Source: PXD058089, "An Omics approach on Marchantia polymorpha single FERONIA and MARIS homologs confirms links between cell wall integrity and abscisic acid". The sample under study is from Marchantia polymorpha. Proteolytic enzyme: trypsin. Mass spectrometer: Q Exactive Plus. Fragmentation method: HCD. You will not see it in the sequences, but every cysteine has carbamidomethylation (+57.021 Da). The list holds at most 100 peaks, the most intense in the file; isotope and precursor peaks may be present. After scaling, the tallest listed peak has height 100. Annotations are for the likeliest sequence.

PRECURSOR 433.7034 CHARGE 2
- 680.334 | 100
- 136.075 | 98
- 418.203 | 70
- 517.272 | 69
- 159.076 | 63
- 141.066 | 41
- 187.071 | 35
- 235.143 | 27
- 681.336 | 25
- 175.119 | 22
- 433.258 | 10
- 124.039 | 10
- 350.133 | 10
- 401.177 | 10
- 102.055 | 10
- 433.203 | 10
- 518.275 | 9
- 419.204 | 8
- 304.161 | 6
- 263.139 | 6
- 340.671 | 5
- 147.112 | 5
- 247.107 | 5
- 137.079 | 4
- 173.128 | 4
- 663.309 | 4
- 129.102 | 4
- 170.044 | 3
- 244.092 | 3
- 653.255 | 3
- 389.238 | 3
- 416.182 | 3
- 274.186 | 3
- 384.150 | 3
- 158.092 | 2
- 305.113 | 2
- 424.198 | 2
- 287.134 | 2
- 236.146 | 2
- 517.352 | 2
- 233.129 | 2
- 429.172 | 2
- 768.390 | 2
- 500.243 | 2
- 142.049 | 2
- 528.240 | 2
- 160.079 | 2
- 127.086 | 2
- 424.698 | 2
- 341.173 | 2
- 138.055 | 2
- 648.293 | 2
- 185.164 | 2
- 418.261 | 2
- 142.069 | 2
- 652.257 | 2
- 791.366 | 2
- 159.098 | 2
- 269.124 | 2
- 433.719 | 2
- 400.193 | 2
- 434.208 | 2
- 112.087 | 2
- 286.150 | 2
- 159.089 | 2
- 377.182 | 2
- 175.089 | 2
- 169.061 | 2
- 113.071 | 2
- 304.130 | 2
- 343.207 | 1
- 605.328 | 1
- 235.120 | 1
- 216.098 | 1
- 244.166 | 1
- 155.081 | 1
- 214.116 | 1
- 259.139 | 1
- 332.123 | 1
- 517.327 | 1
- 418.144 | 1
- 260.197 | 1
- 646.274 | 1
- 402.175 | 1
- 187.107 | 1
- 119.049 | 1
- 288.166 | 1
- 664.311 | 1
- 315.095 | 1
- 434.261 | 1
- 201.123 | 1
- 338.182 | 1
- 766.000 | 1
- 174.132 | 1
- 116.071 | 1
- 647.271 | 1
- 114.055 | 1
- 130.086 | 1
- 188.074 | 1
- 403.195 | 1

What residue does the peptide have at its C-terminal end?
Arginine, written R.

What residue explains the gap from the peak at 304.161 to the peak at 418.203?
The distance between the peaks is 114.042, which fits the residue mass of asparagine (N), 114.043.

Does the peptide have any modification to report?
No, none to report.

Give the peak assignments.
175.12 [y(1)], 304.16 [y(2)], 418.20 [y(3)], 517.27 [y(4)], 259.14 [y(4)++], 680.33 [y(5)], 340.67 [y(5)++], 187.07 [b(2)], 350.13 [b(3)], 158.09 [y(1)-NH3], 286.15 [y(2)-H2O], 287.13 [y(2)-NH3], 400.19 [y(3)-H2O], 401.18 [y(3)-NH3], 500.24 [y(4)-NH3], 663.31 [y(5)-NH3], 791.37 [y(6)-H2O], 169.06 [b(2)-H2O], 332.12 [b(3)-H2O], 159.08 [a(2)], 214.12 [VN internal], 216.10 [NE-CO internal], 235.14 [YV-CO internal], 244.09 [NE internal], 263.14 [YV internal], 377.18 [YVN internal], 102.06 [imm. E], 112.09 [imm. R-NH3], 136.08 [imm. Y], 137.08 [imm. Y iso1], 160.08 [a(2) iso1], 188.07 [b(2) iso1], 236.15 [YV-CO internal iso1], 341.17 [y(5)++ iso1], 419.20 [y(3) iso1], 518.28 [y(4) iso1], 664.31 [y(5)-NH3 iso1], 681.34 [y(5) iso1]

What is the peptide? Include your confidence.
GEYVNER
Estimated confidence: 0.99

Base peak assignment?
Assignment for m/z 680.334: y(5), i.e. the last 5 residues (YVNER), charge 1+.

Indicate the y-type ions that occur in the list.
y1, y2, y3, y4 and y5.

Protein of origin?
NADH dehydrogenase [ubiquinone] flavoprotein 1, mitochondrial (AXG93_977s1130, A0A176WBR8), residues 245 to 251 (not unique: other genes encoding it, 1).

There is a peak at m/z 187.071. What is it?
m/z 187.071 represents b(2), namely the first 2 residues (GE), charge 1+.